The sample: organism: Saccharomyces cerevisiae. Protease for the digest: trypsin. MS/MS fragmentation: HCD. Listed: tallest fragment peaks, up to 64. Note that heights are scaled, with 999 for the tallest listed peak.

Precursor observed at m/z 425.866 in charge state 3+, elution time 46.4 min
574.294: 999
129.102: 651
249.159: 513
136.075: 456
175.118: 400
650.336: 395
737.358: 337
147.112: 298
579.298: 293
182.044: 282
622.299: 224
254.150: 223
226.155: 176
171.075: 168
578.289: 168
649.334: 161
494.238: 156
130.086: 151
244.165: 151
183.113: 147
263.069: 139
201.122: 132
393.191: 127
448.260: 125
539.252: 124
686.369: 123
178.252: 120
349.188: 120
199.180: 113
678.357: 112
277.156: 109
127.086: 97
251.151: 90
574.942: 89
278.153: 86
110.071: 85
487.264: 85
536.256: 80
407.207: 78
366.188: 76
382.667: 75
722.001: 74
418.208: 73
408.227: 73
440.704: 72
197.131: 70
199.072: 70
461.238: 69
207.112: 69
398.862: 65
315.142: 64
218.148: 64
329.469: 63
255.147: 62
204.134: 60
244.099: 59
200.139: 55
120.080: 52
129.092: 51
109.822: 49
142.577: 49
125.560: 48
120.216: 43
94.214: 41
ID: DM[+15.9949]VNNTHVAMK
Reliability: 0.90
Modifications: oxidation on M2
Backbone bonds with an ion: 6 of 10
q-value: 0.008
Order not shown by the fragments: D1-M2, V3-N5, T6-H7
Matched peaks:
- 129.102: y1-H2O
- 147.112: y1
- 130.086: y1-NH3
- 263.069: b2
- 448.260: y4
- 686.369: y6
- 349.188: y3
- 278.153: y2
- 110.071: immonium H
- 199.072: b2-CH4SO